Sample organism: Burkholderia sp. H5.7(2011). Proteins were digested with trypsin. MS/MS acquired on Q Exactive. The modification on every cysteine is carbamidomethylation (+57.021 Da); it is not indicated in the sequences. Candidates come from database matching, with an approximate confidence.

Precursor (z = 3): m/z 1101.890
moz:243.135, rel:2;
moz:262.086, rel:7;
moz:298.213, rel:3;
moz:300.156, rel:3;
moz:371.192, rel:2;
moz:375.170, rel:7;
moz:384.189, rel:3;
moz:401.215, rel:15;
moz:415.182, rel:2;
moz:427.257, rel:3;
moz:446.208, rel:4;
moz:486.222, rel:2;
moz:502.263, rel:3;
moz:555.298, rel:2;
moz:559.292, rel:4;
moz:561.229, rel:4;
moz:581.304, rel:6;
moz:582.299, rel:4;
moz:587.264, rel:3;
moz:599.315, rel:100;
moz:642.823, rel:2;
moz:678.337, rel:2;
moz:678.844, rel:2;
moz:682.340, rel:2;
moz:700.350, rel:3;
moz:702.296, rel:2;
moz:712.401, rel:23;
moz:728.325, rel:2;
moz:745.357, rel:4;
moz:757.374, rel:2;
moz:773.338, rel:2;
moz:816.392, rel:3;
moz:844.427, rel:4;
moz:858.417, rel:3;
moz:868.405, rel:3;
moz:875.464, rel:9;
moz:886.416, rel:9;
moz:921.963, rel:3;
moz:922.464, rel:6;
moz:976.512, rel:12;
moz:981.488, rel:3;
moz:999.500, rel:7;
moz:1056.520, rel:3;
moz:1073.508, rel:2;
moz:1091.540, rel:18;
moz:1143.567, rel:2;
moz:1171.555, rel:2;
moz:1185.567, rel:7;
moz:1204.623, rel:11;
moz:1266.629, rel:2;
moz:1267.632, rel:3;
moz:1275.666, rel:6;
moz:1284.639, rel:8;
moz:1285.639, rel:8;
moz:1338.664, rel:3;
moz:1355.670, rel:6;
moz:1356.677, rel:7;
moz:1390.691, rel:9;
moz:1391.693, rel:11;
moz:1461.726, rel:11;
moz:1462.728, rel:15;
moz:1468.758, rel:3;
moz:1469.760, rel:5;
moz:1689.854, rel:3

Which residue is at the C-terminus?
Arginine [R].

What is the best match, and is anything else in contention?
LALEGDTGELGEVAIM(ox)NLADALDTYIPTPER [very high]

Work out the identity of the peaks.
401.215 -> y3, 502.263 -> y4, 712.401 -> y6, 875.464 -> y7, 976.512 -> y8, 1091.540 -> y9, 1204.623 -> y10, 1275.666 -> y11, 1390.691 -> y12, 1461.726 -> y13, 298.213 -> b3, 427.257 -> b4, 700.350 -> b7, 757.374 -> b8, 886.416 -> b9, 999.500 -> b10, 1056.520 -> b11, 1185.567 -> b12, 1284.639 -> b13, 1355.670 -> b14, 1468.758 -> b15, 384.189 -> y3-NH3, 682.340 -> b7-H2O, 868.405 -> b9-H2O, 981.488 -> b10-H2O, 1266.629 -> b13-H2O, 858.417 -> a9, 243.135 -> int. LE, 262.086 -> int. M(ox)N, 300.156 -> int. LEG, 371.192 -> int. ALEG, 375.170 -> int. IM(ox)N, 415.182 -> int. LEGD, 446.208 -> int. AIM(ox)N, 1267.632 -> b13-H2O M+1, 1285.639 -> b13 M+1, 1356.677 -> b14 M+1, 1391.693 -> y12 M+1, 1462.728 -> y13 M+1, 1469.760 -> b15 M+1

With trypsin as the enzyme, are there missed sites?
It has none.

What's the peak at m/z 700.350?
m/z: 700.350 | Ion: b7 | Description: the first 7 residues (LALEGDT), charge 1+

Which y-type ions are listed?
y3, y4, y6, y7, y8, y9, y10, y11, y12 and y13.

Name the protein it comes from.
Elongation factor Tu (tuf, A0A103QQ15, Burkholderia ubonensis), residues 177 to 207 (not unique: other genes encoding it, 1).